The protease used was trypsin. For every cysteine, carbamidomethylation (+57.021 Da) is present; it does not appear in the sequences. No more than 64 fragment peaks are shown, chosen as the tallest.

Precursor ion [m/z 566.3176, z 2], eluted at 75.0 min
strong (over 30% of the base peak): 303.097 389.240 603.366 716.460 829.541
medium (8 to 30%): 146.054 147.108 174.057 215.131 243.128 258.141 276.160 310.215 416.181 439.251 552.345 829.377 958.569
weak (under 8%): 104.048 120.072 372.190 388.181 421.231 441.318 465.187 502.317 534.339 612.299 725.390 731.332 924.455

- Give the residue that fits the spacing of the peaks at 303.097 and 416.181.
  Gap 113.084: leucine or isoleucine (L/I), residue mass 113.084.

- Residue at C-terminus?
  Lysine, i.e. K.

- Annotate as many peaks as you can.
  y1 at 147.108 | b1 at 174.057 | internal EL at 243.128 | y2-H2O at 258.141 | y2 at 276.160 | b2 at 303.097 | a3 at 388.181 | y3 at 389.240 | b3 at 416.181 | y4 at 502.317 | y5 at 603.366 | b5-H2O at 612.299 | y6 at 716.460 | b6-H2O at 725.390 | y7 at 829.541 | y8 at 958.569

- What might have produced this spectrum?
  (ac)-MELITILEK (very strong)

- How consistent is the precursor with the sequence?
  The calculated value is m/z 566.3201, and the resulting error is -4.5 ppm.

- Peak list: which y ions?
  y1, y2, y3, y4, y5, y6, y7 and y8.

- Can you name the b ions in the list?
  b1, b2 and b3.

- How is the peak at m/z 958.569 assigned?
  The signal at m/z 958.569 corresponds to y8, namely the last 8 residues (ELITILEK), charge 1+.